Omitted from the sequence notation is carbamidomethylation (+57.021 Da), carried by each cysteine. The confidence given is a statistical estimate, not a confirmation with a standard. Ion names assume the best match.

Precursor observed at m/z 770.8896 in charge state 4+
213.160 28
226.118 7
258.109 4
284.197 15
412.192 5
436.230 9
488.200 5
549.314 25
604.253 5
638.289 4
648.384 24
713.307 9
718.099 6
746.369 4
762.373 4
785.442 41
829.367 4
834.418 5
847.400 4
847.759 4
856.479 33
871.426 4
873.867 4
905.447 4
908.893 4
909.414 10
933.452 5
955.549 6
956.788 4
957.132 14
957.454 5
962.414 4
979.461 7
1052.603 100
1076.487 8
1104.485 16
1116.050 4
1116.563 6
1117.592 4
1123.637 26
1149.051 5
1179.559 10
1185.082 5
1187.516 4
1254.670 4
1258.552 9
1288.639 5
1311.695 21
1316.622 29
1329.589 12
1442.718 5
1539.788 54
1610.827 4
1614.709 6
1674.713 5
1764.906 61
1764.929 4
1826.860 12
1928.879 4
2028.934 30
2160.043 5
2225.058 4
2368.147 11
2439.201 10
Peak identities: 213.160 [b2+], 226.118 [internal PGA], 258.109 [internal AAD], 284.197 [b3+], 436.230 [y3+], 488.200 [internal PMGMA], 549.314 [y4+], 648.384 [y5+], 762.373 [b17-H2O++], 785.442 [y6+], 834.418 [y16++], 856.479 [y7+], 955.549 [y8+], 956.788 [y29+++], 979.461 [b21++], 1052.603 [y9+], 1116.050 [y22++], 1123.637 [y10+], 1179.559 [b13+], 1254.670 [y11+], 1288.639 [a14+], 1311.695 [y12+], 1316.622 [b14+], 1539.788 [y14+], 1610.827 [y15+], 1764.906 [y17+], 1826.860 [b20+], 2028.934 [b22+], 2160.043 [y21+], 2225.058 [b24+], 2368.147 [y23+], 2439.201 [y24+]
Possible peptides:
1. VLAADATAHANSGHPGAPMGMAPVAHVLFNR | 0.99
Formula: C134H210N42O38S2; Calculated mass: 3079.5233 Da; Precursor error: +2.0 ppm; Share of listed intensity explained: 76%; Cleavages seen: 21 of 30; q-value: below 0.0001; Protein match: Transketolase (SMACR_04018, A0A8S8ZPE7); Location: 17-47; Protein's organism: Sordaria macrospora; Observed mass: 3079.529 Da; Residues the ladder does not order: V1-L2, A4-T7, N11-G13, P18-M19, F29-R31

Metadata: This one is from Sordaria macrospora. Experimental condition: strain: R19027 (wild type); genotype: wild type; genome: PRJNA391581; material: mycelium; time: 7 days; medium: BMM liquid medium; method: trypsin digestion, pH 8. Peptides were produced with trypsin as the protease.